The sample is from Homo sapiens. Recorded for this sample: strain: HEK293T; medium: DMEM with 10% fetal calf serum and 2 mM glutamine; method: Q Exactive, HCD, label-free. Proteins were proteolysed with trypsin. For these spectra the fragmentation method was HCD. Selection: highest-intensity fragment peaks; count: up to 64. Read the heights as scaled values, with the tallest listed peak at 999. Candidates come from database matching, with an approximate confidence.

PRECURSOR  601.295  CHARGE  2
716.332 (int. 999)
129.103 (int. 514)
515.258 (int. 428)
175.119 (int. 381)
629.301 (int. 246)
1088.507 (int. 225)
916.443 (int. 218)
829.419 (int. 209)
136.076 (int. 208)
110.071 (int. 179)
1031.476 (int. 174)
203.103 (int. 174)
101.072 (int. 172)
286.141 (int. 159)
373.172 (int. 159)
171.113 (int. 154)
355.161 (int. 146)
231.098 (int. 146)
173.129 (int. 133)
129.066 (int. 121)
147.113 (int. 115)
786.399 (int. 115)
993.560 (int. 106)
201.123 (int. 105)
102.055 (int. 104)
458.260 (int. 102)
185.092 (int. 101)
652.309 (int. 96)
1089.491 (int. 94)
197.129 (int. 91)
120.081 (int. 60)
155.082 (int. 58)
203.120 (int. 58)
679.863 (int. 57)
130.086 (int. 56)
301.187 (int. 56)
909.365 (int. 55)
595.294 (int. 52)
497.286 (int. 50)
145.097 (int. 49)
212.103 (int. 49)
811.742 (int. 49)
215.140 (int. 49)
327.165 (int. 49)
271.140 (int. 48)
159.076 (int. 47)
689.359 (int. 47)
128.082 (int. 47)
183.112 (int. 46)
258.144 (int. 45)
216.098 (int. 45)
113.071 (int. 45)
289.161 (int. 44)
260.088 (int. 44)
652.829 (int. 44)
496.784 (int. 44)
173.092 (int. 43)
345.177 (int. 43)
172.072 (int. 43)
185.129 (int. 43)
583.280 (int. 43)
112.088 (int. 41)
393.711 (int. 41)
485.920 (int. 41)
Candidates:
#1 LGDSLSNPNER 0.99
Mods: none
Chemical formula: C48H80N16O20
Matched intensity: 53%
From protein: Retroelement silencing factor 1 (RESF1, Q9HCM1)
Position in protein: 1407-1417
Species: Homo sapiens
Residues the ladder does not order: P8-E10
What each peak is: 716.332 = y6+; 515.258 = y4+; 175.119 = y1+; 629.301 = y5+; 1088.507 = y10+; 916.443 = y8+; 829.419 = y7+; 1031.476 = y9+; 286.141 = b3+; 373.172 = b4+; 171.113 = b2+; 355.161 = b4-H2O+; 173.129 = int SL-CO; 201.123 = int SL; 102.055 = imm E; 212.103 = int NP; 183.112 = int SL-H2O; 258.144 = a3+; 260.088 = int GDS; 345.177 = a4+; 112.088 = imm R-NH3